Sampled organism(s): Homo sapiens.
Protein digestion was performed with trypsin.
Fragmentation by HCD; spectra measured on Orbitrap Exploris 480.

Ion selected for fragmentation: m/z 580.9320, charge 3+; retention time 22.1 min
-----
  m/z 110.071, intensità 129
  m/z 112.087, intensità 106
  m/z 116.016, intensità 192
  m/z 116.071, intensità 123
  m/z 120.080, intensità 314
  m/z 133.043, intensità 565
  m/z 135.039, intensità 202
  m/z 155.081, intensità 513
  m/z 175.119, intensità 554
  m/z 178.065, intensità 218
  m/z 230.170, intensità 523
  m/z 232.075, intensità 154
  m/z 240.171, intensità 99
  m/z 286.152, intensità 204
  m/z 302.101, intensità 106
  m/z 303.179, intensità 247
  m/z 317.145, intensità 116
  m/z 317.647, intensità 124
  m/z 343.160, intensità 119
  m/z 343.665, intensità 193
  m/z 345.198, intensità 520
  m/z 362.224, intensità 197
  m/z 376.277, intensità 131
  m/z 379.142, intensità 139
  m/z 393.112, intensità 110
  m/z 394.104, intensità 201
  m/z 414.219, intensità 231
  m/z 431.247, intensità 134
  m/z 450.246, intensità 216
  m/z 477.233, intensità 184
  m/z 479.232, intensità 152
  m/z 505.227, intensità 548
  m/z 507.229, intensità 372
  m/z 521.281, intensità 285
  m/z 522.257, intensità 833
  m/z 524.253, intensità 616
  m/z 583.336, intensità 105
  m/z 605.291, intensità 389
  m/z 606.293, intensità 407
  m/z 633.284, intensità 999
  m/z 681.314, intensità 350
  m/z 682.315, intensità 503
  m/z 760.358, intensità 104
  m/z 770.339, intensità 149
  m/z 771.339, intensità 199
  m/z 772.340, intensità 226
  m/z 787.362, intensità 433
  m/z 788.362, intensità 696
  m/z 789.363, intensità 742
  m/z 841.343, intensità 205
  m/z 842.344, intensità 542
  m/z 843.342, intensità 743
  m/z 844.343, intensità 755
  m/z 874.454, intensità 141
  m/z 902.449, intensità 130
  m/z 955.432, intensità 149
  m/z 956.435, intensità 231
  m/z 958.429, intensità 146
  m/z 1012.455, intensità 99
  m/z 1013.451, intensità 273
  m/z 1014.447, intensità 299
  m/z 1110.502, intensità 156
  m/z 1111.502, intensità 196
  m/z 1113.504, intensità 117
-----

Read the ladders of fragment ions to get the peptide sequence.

Charge 3+ and m/z 580.9320 put the neutral mass of the precursor at 1739.774 Da.

y ladder from the C-terminus, baseline water + proton = 19.018:
y1 175.119: +156.101 = R
y2 303.179: +128.060 = Q
y3 450.246: +147.067 = F
y4 521.281: +71.035 = A
y5 681.314: +160.033 = C(+57.02)
y6 841.343: +160.029 = C(+57.02)
Subtracting the last y ion from MH+: 899.44 = a stretch that the mass alone does not identify

Here is the b series, read from the N-terminus and starting from a proton (1.007):
b1 345.198: +344.191 = D with the terminal +229.16
b2 505.227: +160.029 = C(+57.02)
b3 633.284: +128.057 = Q
b5 787.362: +154.078 = a gap that fits G + P (order open)

Given the precursor mass, the b ion at 787.362 and the y ion at 841.343 break bonds that are 113.08 apart: L/I

These steps get as far as [TMT6plex]-DC[Carbamidomethyl]Q{154.078}LC[Carbamidomethyl]C[Carbamidomethyl]AFQR, leaving the gaps open. L = Leu or Ile.

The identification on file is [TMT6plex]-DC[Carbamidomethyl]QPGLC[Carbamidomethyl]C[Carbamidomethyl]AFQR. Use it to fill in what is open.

154.078: PG, 154.074 by calculation
Its calculated mass is 1739.774 Da, and the precursor gives 1739.774.

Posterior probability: 99%
Identified fragments: 175.12 -> y1, 303.18 -> y2, 450.25 -> y3, 521.28 -> y4, 681.31 -> y5, 841.34 -> y6, 345.20 -> b1, 505.23 -> b2, 633.28 -> b3, 787.36 -> b5, 286.15 -> y2-17, 770.34 -> b5-17, 477.23 -> a2, 605.29 -> a3, 379.14 -> int. C[Carbamidomethyl]AF, 112.09 -> imm R-17, 120.08 -> imm F, 133.04 -> imm C(cam), 230.17 -> whole tag